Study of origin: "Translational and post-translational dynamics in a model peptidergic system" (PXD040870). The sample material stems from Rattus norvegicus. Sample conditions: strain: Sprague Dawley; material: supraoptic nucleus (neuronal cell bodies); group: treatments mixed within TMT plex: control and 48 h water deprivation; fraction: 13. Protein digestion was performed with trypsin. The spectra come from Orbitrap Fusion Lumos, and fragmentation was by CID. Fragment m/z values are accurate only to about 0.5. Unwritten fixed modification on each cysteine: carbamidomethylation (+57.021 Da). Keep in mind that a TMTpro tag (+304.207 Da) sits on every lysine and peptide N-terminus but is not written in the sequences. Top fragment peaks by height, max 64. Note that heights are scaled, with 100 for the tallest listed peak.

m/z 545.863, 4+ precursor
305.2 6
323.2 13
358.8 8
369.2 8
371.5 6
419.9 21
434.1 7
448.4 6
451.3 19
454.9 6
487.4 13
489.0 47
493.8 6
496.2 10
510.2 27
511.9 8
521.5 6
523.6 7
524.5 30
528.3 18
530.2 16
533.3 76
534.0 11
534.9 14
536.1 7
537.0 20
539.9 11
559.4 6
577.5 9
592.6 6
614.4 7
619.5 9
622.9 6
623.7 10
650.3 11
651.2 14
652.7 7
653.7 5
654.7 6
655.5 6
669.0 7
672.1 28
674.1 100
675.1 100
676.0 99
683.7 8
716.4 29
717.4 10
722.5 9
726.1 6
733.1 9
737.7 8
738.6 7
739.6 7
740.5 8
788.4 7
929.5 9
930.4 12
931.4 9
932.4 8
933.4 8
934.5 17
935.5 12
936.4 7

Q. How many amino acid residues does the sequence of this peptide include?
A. 9 residues long.

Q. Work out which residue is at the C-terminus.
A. The residue is lysine (K).

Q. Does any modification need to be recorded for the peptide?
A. No, nothing to report.

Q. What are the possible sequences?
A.
1. KTPPKPPAK	fairly confident

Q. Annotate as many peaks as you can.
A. 489.0 is b5+++; 716.4 is y4+; 672.1 is y7++; 419.9 is b2++; 451.3 is y1+; 717.4 is y4+ isotope; 623.7 is y6++; 733.1 is b5++; 722.5 is y8++; 619.5 is y3+; 369.2 is b1++; 358.8 is y4++; 737.7 is b1+

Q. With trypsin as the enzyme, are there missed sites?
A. 1 missed: after K1.

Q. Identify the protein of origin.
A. Nucleolar and coiled-body phosphoprotein 1 (Nolc1, P41777), residues 492 to 500.